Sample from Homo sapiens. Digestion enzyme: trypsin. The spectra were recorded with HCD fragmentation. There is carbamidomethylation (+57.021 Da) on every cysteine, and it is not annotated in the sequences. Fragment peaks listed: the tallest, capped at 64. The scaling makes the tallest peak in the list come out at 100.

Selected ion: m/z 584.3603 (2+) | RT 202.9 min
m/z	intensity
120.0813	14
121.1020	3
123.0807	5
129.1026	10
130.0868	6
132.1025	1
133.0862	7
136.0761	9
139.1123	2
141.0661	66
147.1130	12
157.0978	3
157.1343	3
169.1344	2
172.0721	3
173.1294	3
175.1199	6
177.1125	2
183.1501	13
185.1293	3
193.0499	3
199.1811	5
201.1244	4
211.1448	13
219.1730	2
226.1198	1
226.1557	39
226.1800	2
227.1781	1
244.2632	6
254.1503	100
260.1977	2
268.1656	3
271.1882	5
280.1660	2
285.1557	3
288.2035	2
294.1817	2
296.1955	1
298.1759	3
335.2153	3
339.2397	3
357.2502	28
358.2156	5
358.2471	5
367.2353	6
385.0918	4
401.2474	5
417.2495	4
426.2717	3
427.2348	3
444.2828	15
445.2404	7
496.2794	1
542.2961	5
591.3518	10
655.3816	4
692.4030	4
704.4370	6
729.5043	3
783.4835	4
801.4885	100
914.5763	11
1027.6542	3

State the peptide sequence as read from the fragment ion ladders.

The precursor at m/z 584.3603, charge 2+, has a neutral mass of 1166.706 Da.

The y-ion series, read from the C-terminus, with a start of 19.018 (water plus a proton):
y1 147.1130: +128.0952 = K
y2 260.1977: +113.0847 = L/I
y3 357.2502: +97.0525 = P
y4 444.2828: +87.0326 = S
y5 591.3518: +147.0690 = F
y6 704.4370: +113.0852 = L/I
y7 801.4885: +97.0515 = P
y8 914.5763: +113.0878 = L/I
y9 1027.6542: +113.0779 = L/I
From the last y ion up to MH+: 140.06 = P with the terminal +43.01

b ladder, read from the N-terminal end, beginning with a proton (1.007):
b1 141.0661: +140.0588 = P with the terminal +43.01
b2 254.1503: +113.0842 = L/I
b3 367.2353: +113.0850 = L/I

Match: [Carbamyl]-PLLPLFSPIK, calculated mass 1166.706 Da. The steps do not tell L from I, so the letters chosen there are not shown by the ladders.

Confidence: very high
Explained peaks:
imm F: 120.0813
y1-H2O: 129.1026
y1-NH3: 130.0868
b1: 141.0661
y1: 147.1130
internal LP-CO: 183.1501
internal LL-CO: 199.1811
internal LP: 211.1448
a2: 226.1557
internal LL: 227.1781
b2: 254.1503
y2: 260.1977
internal SPI-H2O: 280.1660
internal SPI: 298.1759
a3: 339.2397
y3: 357.2502
internal PLF: 358.2156
b3: 367.2353
y7^2: 401.2474
y4-H2O: 426.2717
y4: 444.2828
internal PLFSP: 542.2961
y5: 591.3518
internal PLFSPI: 655.3816
y6: 704.4370
y7-H2O: 783.4835
y7: 801.4885
y8: 914.5763
y9: 1027.6542